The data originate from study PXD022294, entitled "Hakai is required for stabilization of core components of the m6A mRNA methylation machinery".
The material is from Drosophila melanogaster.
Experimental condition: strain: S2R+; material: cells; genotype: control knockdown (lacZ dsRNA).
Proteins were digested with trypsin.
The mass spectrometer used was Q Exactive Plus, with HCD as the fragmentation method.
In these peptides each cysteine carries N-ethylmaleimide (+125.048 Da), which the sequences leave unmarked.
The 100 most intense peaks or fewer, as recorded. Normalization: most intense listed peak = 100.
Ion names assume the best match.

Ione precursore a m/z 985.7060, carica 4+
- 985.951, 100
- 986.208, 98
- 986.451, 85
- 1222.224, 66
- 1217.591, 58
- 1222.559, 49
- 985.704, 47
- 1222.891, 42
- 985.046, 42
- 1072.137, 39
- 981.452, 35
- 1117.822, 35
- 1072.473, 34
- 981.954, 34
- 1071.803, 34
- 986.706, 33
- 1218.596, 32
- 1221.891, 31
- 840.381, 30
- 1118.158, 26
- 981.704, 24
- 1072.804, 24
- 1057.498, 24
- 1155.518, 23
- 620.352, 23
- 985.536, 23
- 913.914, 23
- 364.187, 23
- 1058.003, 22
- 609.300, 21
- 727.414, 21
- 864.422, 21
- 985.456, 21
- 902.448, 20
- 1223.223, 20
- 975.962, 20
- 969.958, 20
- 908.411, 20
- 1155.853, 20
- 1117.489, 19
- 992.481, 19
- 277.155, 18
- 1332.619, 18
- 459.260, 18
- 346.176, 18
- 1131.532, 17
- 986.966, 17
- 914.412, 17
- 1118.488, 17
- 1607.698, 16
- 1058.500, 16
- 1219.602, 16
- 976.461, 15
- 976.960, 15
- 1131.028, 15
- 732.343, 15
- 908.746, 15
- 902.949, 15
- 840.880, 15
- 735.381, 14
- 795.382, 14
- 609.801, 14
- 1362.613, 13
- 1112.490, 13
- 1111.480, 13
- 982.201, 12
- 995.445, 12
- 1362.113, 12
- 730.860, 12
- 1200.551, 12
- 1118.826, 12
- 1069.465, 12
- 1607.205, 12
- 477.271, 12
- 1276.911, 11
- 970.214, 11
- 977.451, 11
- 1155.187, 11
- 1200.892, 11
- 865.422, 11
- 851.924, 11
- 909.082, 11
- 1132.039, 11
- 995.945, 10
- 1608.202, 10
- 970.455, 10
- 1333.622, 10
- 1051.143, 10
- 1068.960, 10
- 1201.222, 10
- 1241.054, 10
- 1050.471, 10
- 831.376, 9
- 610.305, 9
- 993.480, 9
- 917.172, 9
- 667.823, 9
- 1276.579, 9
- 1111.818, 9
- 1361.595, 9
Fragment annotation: 985.95 precursor⁴⁺ isotope, 986.21 precursor⁴⁺ 2nd isotope, 986.45 precursor⁴⁺ 3rd isotope, 1222.22 y30³⁺ isotope, 1217.59 y10, 1222.56 y30³⁺ 2nd isotope, 985.70 precursor⁴⁺, 1222.89 y30³⁺ 3rd isotope, 1072.14 y26³⁺ isotope, 981.45 precursor-NH3⁴⁺, 1117.82 y27³⁺ isotope, 1072.47 y26³⁺ 2nd isotope, 981.95 precursor-NH3⁴⁺ 2nd isotope, 1071.80 y26³⁺, 1218.60 y10 isotope, 1221.89 y30³⁺, 840.38 b14²⁺, 1118.16 y27³⁺ 2nd isotope, 981.70 precursor-NH3⁴⁺ isotope, 1072.80 y26³⁺ 3rd isotope, 1057.50 y17²⁺, 1155.52 y28³⁺ isotope, 620.35 y5, 913.91 b15²⁺, 364.19 b3, 1058.00 y17²⁺ isotope, 609.30 y10²⁺, 727.41 b6, 864.42 y7, 902.45 y15²⁺, 975.96 y16²⁺, 908.41 b22³⁺, 1155.85 y28³⁺ 2nd isotope, 1117.49 y27³⁺, 992.48 y8, 277.16 b2, 1332.62 y11, 459.26 b4-H2O, 346.18 b3-H2O, 1131.53 y18²⁺ isotope, 914.41 b15²⁺ isotope, 1118.49 y27³⁺ 3rd isotope, 1607.70 y26²⁺ isotope, 1058.50 y17²⁺ 2nd isotope, 1219.60 y10 2nd isotope, 976.46 y16²⁺ isotope, 976.96 y16²⁺ 2nd isotope, 1131.03 y18²⁺, 732.34 b12²⁺, 908.75 b22³⁺ isotope, 902.95 y15²⁺ isotope, 840.88 b14²⁺ isotope, 735.38 y6, 795.38 y13²⁺, 609.80 y10²⁺ isotope, 982.20 precursor-NH3⁴⁺ 3rd isotope, 995.45 b16²⁺, 730.86 y12²⁺, 1069.47 b17²⁺ isotope, 1607.21 y26²⁺, 477.27 b4, 1155.19 y28³⁺, 865.42 y7 isotope, 851.92 y14²⁺, 909.08 b22³⁺ 2nd isotope, 1132.04 y18²⁺ 2nd isotope, 995.95 b16²⁺ isotope, 1608.20 y26²⁺ 2nd isotope, 1333.62 y11 isotope, 1068.96 b17²⁺, 831.38 b14-H2O²⁺, 610.31 y10²⁺ 2nd isotope, 993.48 y8 isotope, 667.82 b11²⁺
Interpretation: LYSIIHPEEHDESEFYM(+15.99)TLEKDPQQEDFLQGR
Posterior probability: 99%
PTMs: oxidation on M17; Formula: C174H255N43O60S; Precursor error: +0.1 ppm; Matched intensity: 82%; Bonds covered: 20 of 31; Protein's organism: Drosophila melanogaster; Observed mass: 3938.795 Da; Order not shown by the fragments: L1-Y2, P7-D11, S13-E14, P23-Q24, F28-R32